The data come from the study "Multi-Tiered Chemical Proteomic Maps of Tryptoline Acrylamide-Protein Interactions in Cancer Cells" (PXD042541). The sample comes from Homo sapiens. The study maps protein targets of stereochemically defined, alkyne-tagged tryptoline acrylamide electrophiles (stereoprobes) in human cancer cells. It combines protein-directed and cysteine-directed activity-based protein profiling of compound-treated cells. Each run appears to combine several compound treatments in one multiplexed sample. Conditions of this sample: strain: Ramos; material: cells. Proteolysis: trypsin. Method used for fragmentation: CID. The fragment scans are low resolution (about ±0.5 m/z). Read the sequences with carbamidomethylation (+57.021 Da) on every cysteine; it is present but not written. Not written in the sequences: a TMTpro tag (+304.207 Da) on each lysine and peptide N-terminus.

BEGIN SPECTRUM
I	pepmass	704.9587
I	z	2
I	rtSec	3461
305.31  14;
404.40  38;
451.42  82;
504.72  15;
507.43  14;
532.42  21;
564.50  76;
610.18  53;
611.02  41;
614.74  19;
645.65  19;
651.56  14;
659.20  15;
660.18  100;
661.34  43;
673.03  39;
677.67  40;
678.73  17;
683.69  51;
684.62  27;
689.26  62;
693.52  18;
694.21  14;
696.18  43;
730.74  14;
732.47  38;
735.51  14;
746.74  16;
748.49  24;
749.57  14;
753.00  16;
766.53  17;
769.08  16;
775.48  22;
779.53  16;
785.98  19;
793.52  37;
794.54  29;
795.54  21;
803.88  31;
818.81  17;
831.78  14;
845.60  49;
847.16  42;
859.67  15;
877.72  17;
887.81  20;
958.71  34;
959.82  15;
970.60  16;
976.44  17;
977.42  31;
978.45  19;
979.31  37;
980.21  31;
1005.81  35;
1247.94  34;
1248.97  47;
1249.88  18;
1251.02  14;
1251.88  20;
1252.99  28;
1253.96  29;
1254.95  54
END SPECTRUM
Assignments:
451.42,y1
564.50,y2
677.67,y3
748.49,y4
877.72,y5
1005.81,y6
404.40,b1
532.42,b2
732.47,b4
845.60,b5
958.71,b6
859.67,y5-18
696.18,prec-18^2
678.73,y3 M+1
749.57,y4 M+1
959.82,b6 M+1
Candidate: VQEAILK (secure)
Modifications: only the fixed ones | Molecular formula: C52[13C]14H115N11[15N]4O17 | Calculated mass: 1407.8946 Da | Precursor error: +5.8 ppm | Matched intensity: 30% | Backbone bonds with an ion: 6 of 6 | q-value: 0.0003 | Organism: Homo sapiens | Observed mass: 1407.903 Da